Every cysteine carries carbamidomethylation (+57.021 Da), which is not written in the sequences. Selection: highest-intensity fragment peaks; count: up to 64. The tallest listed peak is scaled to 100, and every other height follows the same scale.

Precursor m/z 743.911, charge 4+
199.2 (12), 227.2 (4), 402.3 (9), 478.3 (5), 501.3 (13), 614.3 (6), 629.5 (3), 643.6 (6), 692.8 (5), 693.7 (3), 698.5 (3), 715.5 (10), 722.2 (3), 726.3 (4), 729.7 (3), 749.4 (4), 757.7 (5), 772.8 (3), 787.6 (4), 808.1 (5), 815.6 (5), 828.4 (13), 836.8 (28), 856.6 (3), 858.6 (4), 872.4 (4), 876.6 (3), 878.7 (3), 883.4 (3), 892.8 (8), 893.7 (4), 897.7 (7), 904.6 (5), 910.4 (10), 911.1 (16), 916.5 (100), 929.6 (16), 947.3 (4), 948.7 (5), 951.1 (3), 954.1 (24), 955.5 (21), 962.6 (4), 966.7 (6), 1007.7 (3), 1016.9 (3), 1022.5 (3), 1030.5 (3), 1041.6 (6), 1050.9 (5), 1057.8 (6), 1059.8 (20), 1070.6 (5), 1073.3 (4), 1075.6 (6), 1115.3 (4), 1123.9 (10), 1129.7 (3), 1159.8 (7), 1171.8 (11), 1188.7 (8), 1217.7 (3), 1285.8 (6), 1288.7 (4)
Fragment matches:
| m/z | ion |
|---|---|
| 199.2 | a(2)+ |
| 227.2 | b(2)+ |
| 402.3 | y(4)+ |
| 501.3 | y(5)+ |
| 698.5 | y(7)-NH3+ |
| 715.5 | y(7)+ |
| 757.7 | y(14)++ |
| 808.1 | y(15)++ |
| 836.8 | y(16)++ |
| 910.4 | y(26)-H2O+++ |
| 916.5 | y(26)+++ |
| 929.6 | y(9)+ |
| 954.1 | y(27)+++ |
| 966.7 | y(18)++ |
| 1041.6 | b(10)+ |
| 1057.8 | y(10)+ |
| 1059.8 | y(20)++ |
| 1073.3 | b(20)++ |
| 1123.9 | y(21)++ |
| 1129.7 | b(21)++ |
| 1171.8 | y(11)+ |
| 1188.7 | b(11)+ |
| 1285.8 | y(12)+ |
Call: LLGGEWAKGEFLGTEVNNKTLTIVGLGR (confident)
Calculated mass: 2971.6131 Da
Intensity explained: 61%
Bonds covered: 17 of 27

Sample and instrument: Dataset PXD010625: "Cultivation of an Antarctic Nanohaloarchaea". Sample details: run type: fraction series; organism: Candidatus Nanohaloarchaeum antarcticus with Halorubrum lacusprofundi (enrichment co-culture); material: cells (whole cell protein extract); extract: SDS-PAGE gel slice, in-gel trypsin digest; fraction: gel slice 52-95 kDa. Proteolysis was carried out with trypsin. Acquisition was done on Orbitrap Fusion Lumos. Low-resolution MS/MS; allow 0.5 m/z on fragment masses.